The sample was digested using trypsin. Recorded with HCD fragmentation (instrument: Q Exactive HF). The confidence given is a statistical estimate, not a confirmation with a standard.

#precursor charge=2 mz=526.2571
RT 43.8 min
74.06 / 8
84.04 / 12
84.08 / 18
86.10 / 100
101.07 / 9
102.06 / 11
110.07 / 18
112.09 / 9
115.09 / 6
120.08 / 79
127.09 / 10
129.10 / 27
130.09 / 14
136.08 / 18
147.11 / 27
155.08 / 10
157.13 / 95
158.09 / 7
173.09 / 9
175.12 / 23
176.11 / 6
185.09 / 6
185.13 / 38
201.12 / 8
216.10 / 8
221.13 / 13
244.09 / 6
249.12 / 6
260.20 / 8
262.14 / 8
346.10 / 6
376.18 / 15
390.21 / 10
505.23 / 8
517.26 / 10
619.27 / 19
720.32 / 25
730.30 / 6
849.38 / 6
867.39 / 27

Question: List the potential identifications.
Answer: ALFTNENDK
Assignment confidence: 99%

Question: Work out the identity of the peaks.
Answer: 147.11 is y1; 262.14 is y2; 376.18 is y3; 505.23 is y4; 619.27 is y5; 720.32 is y6; 867.39 is y7; 185.13 is b2; 129.10 is y1-H2O; 130.09 is y1-NH3; 849.38 is y7-H2O; 157.13 is a2; 216.10 is int. TN; 221.13 is int. FT-CO; 244.09 is int. NE; 249.12 is int. FT; 74.06 is imm T; 84.04 is imm E-H2O; 84.08 is imm K-NH3; 86.10 is imm L/I; 102.06 is imm E; 120.08 is imm F

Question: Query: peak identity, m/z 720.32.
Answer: That peak, m/z 720.32, is y6: the last 6 residues (TNENDK), charge 1+.